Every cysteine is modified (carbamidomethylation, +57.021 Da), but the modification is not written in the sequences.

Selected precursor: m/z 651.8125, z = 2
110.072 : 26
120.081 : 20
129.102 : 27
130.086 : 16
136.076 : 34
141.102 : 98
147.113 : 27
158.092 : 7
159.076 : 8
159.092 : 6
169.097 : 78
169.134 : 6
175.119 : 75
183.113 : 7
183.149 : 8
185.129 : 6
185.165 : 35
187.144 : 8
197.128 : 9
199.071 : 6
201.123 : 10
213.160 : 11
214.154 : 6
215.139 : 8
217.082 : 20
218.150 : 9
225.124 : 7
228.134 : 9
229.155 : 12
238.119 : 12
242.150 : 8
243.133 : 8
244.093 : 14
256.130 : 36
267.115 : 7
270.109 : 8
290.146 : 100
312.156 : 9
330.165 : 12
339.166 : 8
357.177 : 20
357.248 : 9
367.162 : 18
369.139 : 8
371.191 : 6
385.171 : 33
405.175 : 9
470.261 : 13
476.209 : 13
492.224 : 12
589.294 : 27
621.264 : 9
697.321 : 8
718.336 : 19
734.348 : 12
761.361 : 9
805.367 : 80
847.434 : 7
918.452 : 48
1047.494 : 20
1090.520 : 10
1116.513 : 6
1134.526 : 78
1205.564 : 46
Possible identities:
1. PASELSELADDR (firm)
PTMs: none
Precursor mass error: +0.4 ppm
Explained intensity: 70%
Bond coverage: 11 of 11
Fragment matches: a2 (141.102), y1-NH3 (158.092), AS internal (159.076), b2 (169.097), y1 (175.119), LS-H2O internal (183.113), LA internal (185.129), SE-H2O internal (199.071), LS internal (201.123), EL-CO internal (215.139), SE internal (217.082), EL-H2O internal (225.124), a3 (228.134), b3-H2O (238.119), EL internal (243.133), b3 (256.130), y2 (290.146), SEL-H2O internal (312.156), SEL internal (330.165), a4 (357.177), b4-H2O (367.162), b4 (385.171), y3 (405.175), y4 (476.209), y5 (589.294), y6 (718.336), y7 (805.367), y8 (918.452), y9 (1047.494), y10-H2O (1116.513), y10 (1134.526), y11 (1205.564)

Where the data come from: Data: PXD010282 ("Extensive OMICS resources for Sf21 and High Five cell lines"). Organisms in this study: Spodoptera frugiperda and Trichoplusia ni. Sample conditions: strain: Sf21; material: cells; extract: tryptic peptides, high pH reversed-phase prefractionated; method: MaxQuant Andromeda peak list, HCD FTMS. Digestion protease: trypsin. Charge deconvolution was applied to those fragments whose charge was readable.